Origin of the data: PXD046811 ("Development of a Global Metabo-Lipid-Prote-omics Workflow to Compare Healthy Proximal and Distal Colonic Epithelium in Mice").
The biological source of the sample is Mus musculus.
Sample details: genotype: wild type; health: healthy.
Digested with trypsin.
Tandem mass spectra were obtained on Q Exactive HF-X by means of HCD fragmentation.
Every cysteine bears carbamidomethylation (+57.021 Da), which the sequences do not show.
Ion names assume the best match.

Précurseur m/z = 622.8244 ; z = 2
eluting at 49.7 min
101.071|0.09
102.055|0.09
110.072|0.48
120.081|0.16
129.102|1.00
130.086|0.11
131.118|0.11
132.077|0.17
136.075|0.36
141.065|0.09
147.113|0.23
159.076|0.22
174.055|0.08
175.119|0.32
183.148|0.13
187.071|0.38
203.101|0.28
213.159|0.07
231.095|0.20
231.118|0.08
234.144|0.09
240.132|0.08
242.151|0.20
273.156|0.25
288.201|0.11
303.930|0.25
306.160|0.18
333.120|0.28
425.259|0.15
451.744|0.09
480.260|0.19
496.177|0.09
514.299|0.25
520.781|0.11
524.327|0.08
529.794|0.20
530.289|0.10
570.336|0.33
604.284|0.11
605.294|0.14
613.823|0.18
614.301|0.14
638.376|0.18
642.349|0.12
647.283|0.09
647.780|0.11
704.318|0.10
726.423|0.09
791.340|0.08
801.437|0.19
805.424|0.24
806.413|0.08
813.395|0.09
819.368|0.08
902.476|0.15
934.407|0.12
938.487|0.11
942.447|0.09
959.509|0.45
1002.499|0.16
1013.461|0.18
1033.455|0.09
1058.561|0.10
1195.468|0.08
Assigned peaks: 175.119 -> y1 +R, 288.201 -> y2 +L, 425.259 -> y3 +H, 524.327 -> y4 +V, 638.376 -> y5 +N, 801.437 -> y6 +Y, 902.476 -> y7 +T, 451.744 -> y7^2, 959.509 -> y8 +G, 480.260 -> y8^2, 1058.561 -> y9 +V, 529.794 -> y9^2, 187.071 -> b2 +GE, 520.781 -> y9-H2O^2, 159.076 -> a2, 613.823 -> p-H2O^2, 614.301 -> p-NH3^2, 102.055 -> imm E, 110.072 -> imm H, 136.075 -> imm Y
Possible sequences:
  GEVGTYNVHLR [very strong]
Molecular formula: C54H85N17O17; Calculated mass: 1243.6309 Da; Error: +2.7 ppm; Intensity explained: 37%; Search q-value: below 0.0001; Neutral mass: 1243.634 Da; Stretches of unproven order: G1-E2